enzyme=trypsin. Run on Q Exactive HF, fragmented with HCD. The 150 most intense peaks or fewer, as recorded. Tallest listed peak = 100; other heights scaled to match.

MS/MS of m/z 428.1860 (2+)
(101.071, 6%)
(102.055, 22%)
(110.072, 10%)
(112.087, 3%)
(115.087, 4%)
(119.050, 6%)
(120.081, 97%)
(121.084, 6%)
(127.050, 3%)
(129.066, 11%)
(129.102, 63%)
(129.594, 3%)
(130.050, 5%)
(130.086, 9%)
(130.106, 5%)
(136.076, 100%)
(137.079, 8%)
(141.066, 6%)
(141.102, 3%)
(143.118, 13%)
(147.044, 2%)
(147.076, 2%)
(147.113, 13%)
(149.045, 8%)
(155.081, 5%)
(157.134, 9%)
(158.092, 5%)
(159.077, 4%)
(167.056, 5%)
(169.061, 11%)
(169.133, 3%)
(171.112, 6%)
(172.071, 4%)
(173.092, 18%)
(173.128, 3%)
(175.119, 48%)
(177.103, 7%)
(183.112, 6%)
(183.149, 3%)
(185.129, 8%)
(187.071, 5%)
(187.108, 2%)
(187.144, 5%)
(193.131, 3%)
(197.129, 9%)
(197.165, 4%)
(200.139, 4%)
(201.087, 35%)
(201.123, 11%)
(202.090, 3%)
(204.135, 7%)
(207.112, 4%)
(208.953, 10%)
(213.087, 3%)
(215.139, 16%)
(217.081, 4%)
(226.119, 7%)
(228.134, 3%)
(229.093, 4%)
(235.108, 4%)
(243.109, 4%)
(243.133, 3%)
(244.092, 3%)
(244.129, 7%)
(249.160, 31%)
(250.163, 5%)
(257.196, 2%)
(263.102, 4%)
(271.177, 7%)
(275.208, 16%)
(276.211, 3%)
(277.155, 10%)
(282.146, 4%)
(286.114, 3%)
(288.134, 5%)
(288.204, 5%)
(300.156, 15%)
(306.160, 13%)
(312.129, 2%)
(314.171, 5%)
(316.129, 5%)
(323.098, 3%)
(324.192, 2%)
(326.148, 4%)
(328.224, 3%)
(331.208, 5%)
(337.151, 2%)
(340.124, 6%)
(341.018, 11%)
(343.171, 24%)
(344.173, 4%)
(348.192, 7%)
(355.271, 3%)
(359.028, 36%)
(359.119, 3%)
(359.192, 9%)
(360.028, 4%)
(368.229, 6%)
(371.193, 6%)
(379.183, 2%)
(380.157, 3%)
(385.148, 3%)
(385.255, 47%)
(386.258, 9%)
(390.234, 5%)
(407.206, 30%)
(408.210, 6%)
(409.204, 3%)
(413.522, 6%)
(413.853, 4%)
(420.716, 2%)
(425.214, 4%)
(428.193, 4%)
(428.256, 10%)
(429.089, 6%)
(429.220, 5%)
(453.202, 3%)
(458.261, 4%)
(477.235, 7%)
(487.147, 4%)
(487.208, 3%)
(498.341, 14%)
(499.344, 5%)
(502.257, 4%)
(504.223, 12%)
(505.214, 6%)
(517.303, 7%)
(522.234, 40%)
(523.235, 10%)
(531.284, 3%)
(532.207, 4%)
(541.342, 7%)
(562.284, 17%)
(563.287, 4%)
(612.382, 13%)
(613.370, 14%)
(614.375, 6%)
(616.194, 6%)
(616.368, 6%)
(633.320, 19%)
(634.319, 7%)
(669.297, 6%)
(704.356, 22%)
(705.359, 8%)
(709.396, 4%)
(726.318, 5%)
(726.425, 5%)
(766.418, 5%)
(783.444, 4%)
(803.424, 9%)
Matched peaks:
y1 +R	175.119
y2 +M	306.160
y3 +T	407.206
y4 +D	522.234
y5 +F	669.297
y6 +G	726.318
b2 +EG	187.071
y1-NH3	158.092
y4-H2O	504.223
y5-H2O++	326.148
b2-H2O	169.061
b3-H2O	316.129
b5-H2O	532.207
a1	102.055
a2	159.077
imm(R-NH3)	112.087
imm(F)	120.081
imm(F) iso1	121.084
y3 iso1	408.210
y4 iso1	523.235
Rank 1: EGFDTMR
Reliability: high, 99%
Other contenders: -
Intensity explained: 24%
Neutral mass: 854.357 Da
Residues whose order the peaks leave open: none